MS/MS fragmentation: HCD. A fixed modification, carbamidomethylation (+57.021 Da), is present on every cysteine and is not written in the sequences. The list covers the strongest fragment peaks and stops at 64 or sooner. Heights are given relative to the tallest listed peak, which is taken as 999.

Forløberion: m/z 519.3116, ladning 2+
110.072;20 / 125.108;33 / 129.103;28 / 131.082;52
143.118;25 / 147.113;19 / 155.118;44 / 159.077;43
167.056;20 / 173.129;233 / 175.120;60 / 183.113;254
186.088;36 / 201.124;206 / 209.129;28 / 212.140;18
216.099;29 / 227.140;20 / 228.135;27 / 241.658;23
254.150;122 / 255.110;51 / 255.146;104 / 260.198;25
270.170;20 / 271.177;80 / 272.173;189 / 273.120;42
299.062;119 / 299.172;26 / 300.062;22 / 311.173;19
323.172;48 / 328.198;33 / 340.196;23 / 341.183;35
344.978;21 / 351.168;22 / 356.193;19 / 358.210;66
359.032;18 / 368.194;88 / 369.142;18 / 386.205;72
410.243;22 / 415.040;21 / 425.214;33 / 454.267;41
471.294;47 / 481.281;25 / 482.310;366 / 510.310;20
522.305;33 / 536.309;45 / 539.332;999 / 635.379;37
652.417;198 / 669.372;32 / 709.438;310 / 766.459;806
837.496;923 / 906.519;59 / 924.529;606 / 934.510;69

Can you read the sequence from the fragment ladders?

The neutral mass of the precursor (m/z 519.3116, 2+) is 1036.609 Da.

The y ions, taken from the C-terminus, build up from water plus a proton (19.018):
y1 175.120: +156.102 = R
y2 272.173: +97.053 = P
y4 482.310: +210.137 = a gap that fits L/I + P (order open)
y5 539.332: +57.022 = G
y6 652.417: +113.085 = L/I
y7 709.438: +57.021 = G
y? 837.496: +128.058 = a gap that fits Q, or A + G (order open)
y? 924.529: +87.033 = S
Interval from the last y ion to the full peptide (MH+): 113.09 = L/I

b series, read from the N-terminus, beginning at a proton (1.007):
b2 201.124: +200.117 = a gap that fits L/I + S, or T + V (order open)
b? 386.205: +185.081 = a gap that fits A + N, or G + Q (order open)

Putting the steps together: LS[128.058]GLG[210.137]PR. This is not a full sequence. Each L may be isoleucine.

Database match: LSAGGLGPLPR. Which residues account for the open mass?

Gap 128.058 -> AG (128.059)
Gap 210.137 -> PL (210.137)
Whole peptide: calculated 1036.603 Da, measured 1036.609.

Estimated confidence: firm
Identified fragments:
175.120 → y1
272.173 → y2
482.310 → y4
539.332 → y5
270.170 → y5++
652.417 → y6
709.438 → y7
837.496 → y9
924.529 → y10
201.124 → b2
386.205 → b5
255.146 → y2-NH3
522.305 → y5-NH3
906.519 → y10-H2O
183.113 → b2-H2O
254.150 → b3-H2O
311.173 → b4-H2O
368.194 → b5-H2O
481.281 → b6-H2O
173.129 → a2
358.210 → a5
510.310 → p-H2O++
131.082 → SA-CO internal
159.077 → SA internal
186.088 → AGG internal
216.099 → SAG internal
228.135 → GGL internal
273.120 → SAGG internal
299.172 → AGGL internal